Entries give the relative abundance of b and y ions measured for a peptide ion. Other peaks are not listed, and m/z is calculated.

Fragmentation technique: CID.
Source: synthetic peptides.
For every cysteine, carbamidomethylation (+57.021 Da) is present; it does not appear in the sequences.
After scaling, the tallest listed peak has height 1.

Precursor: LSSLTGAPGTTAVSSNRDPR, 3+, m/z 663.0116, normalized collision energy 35
	(201.1234, 0.02) [b2]
	(272.1717, 0.40) [y2]
	(288.1554, 0.02) [b3]
	(401.2395, 0.04) [b4]
	(502.2871, 0.09) [b5]
	(559.3086, 0.02) [b6]
	(602.3074, 0.02) [y11 2+]
	(630.3457, 0.11) [b7]
	(679.3445, 0.36) [y13 2+]
	(714.8631, 0.17) [y14 2+]
	(743.3738, 1.00) [y15 2+]
	(744.3748, 0.27) [y6]
	(793.8977, 0.85) [y16 2+]
	(850.4398, 0.23) [y17 2+]
	(858.4316, 0.69) [b18 2+]
	(885.4677, 0.01) [b10]
	(893.9557, 0.33) [y18 2+]
	(937.4717, 0.05) [y19 2+]

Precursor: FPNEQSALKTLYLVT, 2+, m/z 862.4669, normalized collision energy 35
	(332.2180, 0.02) [y3]
	(359.1714, 0.01) [b3]
	(488.2140, 0.07) [b4]
	(495.2813, 0.04) [y4]
	(508.2640, 0.01) [b9 2+]
	(511.3182, 0.01) [y9 2+]
	(554.8342, 0.02) [y10 2+]
	(558.7878, 0.02) [b10 2+]
	(608.3654, 0.03) [y5]
	(615.3299, 0.07) [b11 2+]
	(616.2725, 0.13) [b5]
	(683.3848, 0.03) [y12 2+]
	(696.8615, 0.12) [b12 2+]
	(703.3046, 0.09) [b6]
	(709.4131, 0.05) [y6]
	(740.4063, 0.21) [y13 2+]
	(753.4036, 0.33) [b13 2+]
	(774.3417, 0.11) [b7]
	(788.9327, 0.56) [y14 2+]
	(802.9377, 1.00) [b14 2+]
	(837.5081, 0.16) [y7]
	(887.4258, 0.36) [b8]
	(950.5921, 0.09) [y8]
	(1015.5208, 0.19) [b9]
	(1021.6292, 0.04) [y9]
	(1108.6613, 0.06) [y10]
	(1116.5684, 0.07) [b10]
	(1229.6525, 0.21) [b11]
	(1236.7198, 0.03) [y11]
	(1365.7625, 0.02) [y12]
	(1392.7158, 0.19) [b12]
	(1479.8053, 0.03) [y13]
	(1505.7998, 0.08) [b13]

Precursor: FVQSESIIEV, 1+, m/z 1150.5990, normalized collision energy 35
	(375.2027, 0.03) [b3]
	(560.3290, 0.06) [y5]
	(591.2773, 0.09) [b5]
	(678.3093, 0.08) [b6]
	(689.3716, 0.03) [y6]
	(776.4036, 0.13) [y7]
	(791.3934, 0.45) [b7]
	(904.4775, 1.00) [b8]
	(1033.5200, 0.94) [b9]

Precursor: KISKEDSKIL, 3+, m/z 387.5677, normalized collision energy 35
	(132.1019, 0.15) [y1]
	(245.1860, 0.08) [y2]
	(329.2183, 0.08) [b3]
	(351.1951, 0.15) [b6 2+]
	(457.3133, 0.15) [b4]
	(458.7585, 0.23) [b8 2+]
	(460.3130, 0.69) [y4]
	(515.3006, 0.77) [b9 2+]
	(516.8004, 1.00) [y9 2+]
	(575.3399, 0.31) [y5]

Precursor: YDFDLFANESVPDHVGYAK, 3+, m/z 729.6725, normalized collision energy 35
	(279.0975, 0.08) [b2]
	(426.1660, 0.03) [b3]
	(438.2347, 0.02) [y4]
	(443.7245, 0.21) [y8 2+]
	(493.2587, 0.05) [y9 2+]
	(536.7747, 0.02) [y10 2+]
	(537.3031, 0.02) [y5]
	(541.1929, 0.07) [b4]
	(601.2960, 0.02) [y11 2+]
	(654.2770, 0.13) [b5]
	(658.3175, 0.11) [y12 2+]
	(674.3621, 0.03) [y6]
	(693.8361, 0.38) [y13 2+]
	(767.3702, 0.68) [y14 2+]
	(789.3890, 0.02) [y7]
	(801.3454, 0.08) [b6]
	(823.9123, 0.30) [y15 2+]
	(872.3825, 0.04) [b7]
	(881.4258, 0.35) [y16 2+]
	(886.4418, 0.31) [y8]
	(954.9600, 1.00) [y17 2+]
	(985.5101, 0.02) [y9]
	(986.4254, 0.02) [b8]
	(1012.4734, 0.17) [y18 2+]
	(1072.5422, 0.02) [y10]
	(1115.4680, 0.02) [b9]
	(1202.5000, 0.03) [b10]
	(1301.5685, 0.02) [b11]

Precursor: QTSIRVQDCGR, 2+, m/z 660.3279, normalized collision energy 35
	(392.1711, 0.86) [y3]
	(502.2587, 0.02) [y8 2+]
	(507.1980, 0.04) [y4]
	(545.7747, 0.04) [y9 2+]
	(586.3307, 0.04) [b5]
	(596.2986, 0.04) [y10 2+]
	(635.2566, 0.05) [y5]
	(734.3250, 0.05) [y6]
	(813.4577, 0.04) [b7]
	(928.4847, 1.00) [b8]
	(1145.5367, 0.04) [b10]

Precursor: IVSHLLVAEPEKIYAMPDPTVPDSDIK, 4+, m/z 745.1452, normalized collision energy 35
	(260.1969, 0.04) [y2]
	(337.6714, 0.03) [y6 2+]
	(462.2558, 0.02) [y4]
	(477.2853, 0.10) [b13 3+]
	(481.7871, 0.01) [b9 2+]
	(486.2558, 0.25) [y9 2+]
	(550.3348, 0.02) [b5]
	(555.3188, 0.04) [b15 3+]
	(592.2957, 0.25) [y11 2+]
	(594.8348, 0.01) [b11 2+]
	(631.3499, 0.03) [b17 3+]
	(657.8159, 0.02) [y12 2+]
	(658.8823, 0.04) [b12 2+]
	(663.4188, 0.03) [b6]
	(669.6922, 0.05) [b18 3+]
	(672.6713, 0.02) [y18 3+]
	(674.3356, 0.57) [y6]
	(693.3345, 0.03) [y13 2+]
	(702.0431, 0.06) [b19 3+]
	(715.4243, 0.05) [b13 2+]
	(735.7256, 0.15) [b20 3+]
	(762.4872, 0.31) [b7]
	(768.7485, 0.08) [b21 3+]
	(773.4039, 0.05) [y7]
	(774.8661, 0.04) [y14 2+]
	(796.9560, 0.06) [b14 2+]
	(831.4082, 0.01) [y15 2+]
	(832.4745, 0.42) [b15 2+]
	(833.5244, 0.22) [b8]
	(839.4417, 0.02) [b23 3+]
	(868.4524, 0.02) [b24 3+]
	(874.4517, 0.05) [y8]
	(895.4557, 0.01) [y16 2+]
	(897.9948, 1.00) [b16 2+]
	(906.7947, 0.04) [b25 3+]
	(922.4737, 0.02) [y25 3+]
	(944.4894, 0.02) [b26 3+]
	(946.5211, 0.02) [b17 2+]
	(955.4965, 0.02) [y26 3+]
	(962.5670, 0.13) [b9]
	(971.5044, 0.12) [y9]
	(1004.0346, 0.47) [b18 2+]
	(1008.5034, 0.03) [y18 2+]
	(1052.5610, 0.02) [b19 2+]
	(1086.5314, 0.02) [y10]
	(1103.0848, 0.06) [b20 2+]
	(1152.6190, 0.07) [b21 2+]
	(1183.5841, 0.04) [y11]

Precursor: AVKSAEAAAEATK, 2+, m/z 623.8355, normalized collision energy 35
	(248.1605, 0.08) [y2]
	(299.2078, 0.10) [b3]
	(319.1976, 0.16) [y3]
	(329.1819, 0.01) [b7 2+]
	(386.2398, 0.06) [b4]
	(400.2191, 0.02) [b9 2+]
	(448.2402, 0.09) [y4]
	(457.2769, 0.13) [b5]
	(464.7404, 0.05) [b10 2+]
	(500.2589, 0.01) [b11 2+]
	(519.2773, 0.17) [y5]
	(550.7828, 0.05) [b12 2+]
	(586.3195, 0.15) [b6]
	(590.3144, 0.24) [y6]
	(657.3566, 0.10) [b7]
	(661.3515, 0.39) [y7]
	(728.3937, 0.13) [b8]
	(790.3941, 0.41) [y8]
	(799.4308, 0.10) [b9]
	(861.4312, 0.43) [y9]
	(928.4734, 0.23) [b10]
	(948.4633, 1.00) [y10]
	(999.5106, 0.19) [b11]
	(1100.5582, 0.19) [b12]

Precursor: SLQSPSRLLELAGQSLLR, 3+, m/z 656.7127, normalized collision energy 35
	(288.2030, 0.15) [y2]
	(329.1819, 0.02) [b3]
	(372.7218, 0.02) [y7 2+]
	(401.2871, 0.11) [y3]
	(429.2638, 0.05) [y8 2+]
	(488.3191, 0.14) [y4]
	(491.7876, 0.05) [b9 2+]
	(493.7851, 0.01) [y9 2+]
	(513.2667, 0.02) [b5]
	(556.3090, 0.15) [b10 2+]
	(600.2988, 0.01) [b6]
	(612.8510, 0.34) [b11 2+]
	(616.3777, 0.13) [y5]
	(648.3695, 0.98) [b12 2+]
	(673.3992, 1.00) [y6]
	(676.8802, 0.14) [b13 2+]
	(684.9197, 0.01) [y12 2+]
	(740.9095, 0.19) [b14 2+]
	(744.4363, 0.20) [y7]
	(776.9621, 0.09) [y14 2+]
	(784.4255, 0.17) [b15 2+]
	(820.4781, 0.10) [y15 2+]
	(840.9676, 0.24) [b16 2+]
	(857.5203, 0.06) [y8]
	(884.5074, 0.09) [y16 2+]
	(897.5096, 0.22) [b17 2+]
	(982.5680, 0.03) [b9]
	(986.5629, 0.06) [y9]
	(1111.6106, 0.05) [b10]
	(1224.6947, 0.01) [b11]

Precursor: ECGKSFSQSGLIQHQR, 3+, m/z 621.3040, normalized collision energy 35
	(303.1775, 0.31) [y2]
	(341.1932, 0.19) [y5 2+]
	(397.7352, 0.12) [y6 2+]
	(398.6683, 0.06) [b7 2+]
	(426.2459, 0.19) [y7 2+]
	(440.2365, 0.50) [y3]
	(469.7620, 0.19) [y8 2+]
	(475.1969, 0.12) [b4]
	(506.2137, 0.12) [b9 2+]
	(533.7913, 0.06) [y9 2+]
	(534.7244, 0.12) [b10 2+]
	(562.2290, 0.06) [b5]
	(568.2950, 1.00) [y4]
	(577.3073, 0.50) [y10 2+]
	(591.2664, 0.25) [b11 2+]
	(647.8085, 0.06) [b12 2+]
	(650.8415, 0.25) [y11 2+]
	(681.3791, 0.56) [y5]
	(694.3575, 0.75) [y12 2+]
	(711.8377, 0.12) [b13 2+]
	(758.4050, 0.19) [y13 2+]
	(780.3672, 0.25) [b14 2+]
	(786.9157, 0.69) [y14 2+]
	(794.4631, 0.19) [y6]
	(796.3294, 0.12) [b7]
	(844.3965, 0.12) [b15 2+]
	(851.4846, 0.12) [y7]
	(866.9310, 0.12) [y15 2+]
	(938.5167, 0.12) [y8]

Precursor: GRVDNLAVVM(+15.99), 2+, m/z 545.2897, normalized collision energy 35
	(166.0532, 0.31) [y1]
	(265.1216, 0.63) [y2]
	(271.6377, 0.02) [b5 2+]
	(313.1983, 0.09) [b3]
	(328.1797, 0.26) [b6 2+]
	(364.1901, 0.13) [y3]
	(413.2325, 0.11) [b8 2+]
	(428.2252, 0.05) [b4]
	(435.2272, 0.12) [y4]
	(462.7667, 0.32) [b9 2+]
	(516.7789, 0.19) [y9 2+]
	(655.3522, 0.11) [b6]
	(662.3542, 0.05) [y6]
	(726.3893, 0.24) [b7]
	(777.3811, 0.04) [y7]
	(825.4577, 1.00) [b8]
	(876.4495, 0.09) [y8]
	(924.5261, 0.94) [b9]

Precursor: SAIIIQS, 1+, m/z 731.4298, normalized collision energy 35
	(234.1084, 0.02) [y2]
	(272.1605, 0.13) [b3]
	(347.1925, 0.16) [y3]
	(385.2445, 0.57) [b4]
	(460.2766, 0.08) [y4]
	(498.3286, 1.00) [b5]
	(573.3607, 0.04) [y5]
	(626.3872, 0.78) [b6]
	(644.3978, 0.17) [y6]

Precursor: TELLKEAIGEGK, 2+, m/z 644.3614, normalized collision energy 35
	(204.1343, 0.19) [y2]
	(231.0975, 0.46) [b2]
	(333.1768, 0.04) [y3]
	(344.1816, 0.65) [b3]
	(390.1983, 0.40) [y4]
	(416.2322, 0.08) [y8 2+]
	(457.2657, 0.16) [b4]
	(472.7742, 0.09) [y9 2+]
	(503.2824, 0.22) [y5]
	(529.3162, 0.94) [y10 2+]
	(574.3195, 0.36) [y6]
	(585.3607, 0.10) [b5]
	(593.8375, 0.05) [y11 2+]
	(703.3621, 0.78) [y7]
	(714.4033, 0.13) [b6]
	(785.4404, 0.17) [b7]
	(831.4570, 1.00) [y8]
	(898.5244, 0.30) [b8]
	(944.5411, 0.57) [y9]
	(955.5459, 0.06) [b9]
	(1057.6252, 0.29) [y10]
	(1084.5885, 0.31) [b10]
	(1141.6100, 0.04) [b11]

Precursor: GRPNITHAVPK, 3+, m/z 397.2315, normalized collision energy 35
	(147.1128, 0.07) [y1]
	(214.1299, 0.04) [b2]
	(244.1656, 0.30) [y2]
	(269.6584, 0.05) [b5 2+]
	(276.1686, 0.38) [y5 2+]
	(311.1826, 0.04) [b3]
	(320.1823, 0.28) [b6 2+]
	(326.6925, 0.12) [y6 2+]
	(343.2340, 0.09) [y3]
	(383.2345, 0.03) [y7 2+]
	(388.7117, 0.21) [b7 2+]
	(414.2711, 0.24) [y4]
	(424.2303, 0.69) [b8 2+]
	(425.2256, 0.77) [b4]
	(473.7645, 1.00) [b9 2+]
	(488.7823, 0.06) [y9 2+]
	(522.2909, 0.13) [b10 2+]
	(538.3096, 0.31) [b5]
	(551.3300, 0.41) [y5]
	(639.3573, 0.22) [b6]
	(652.3777, 0.10) [y6]
	(847.4533, 0.01) [b8]
	(946.5217, 0.02) [b9]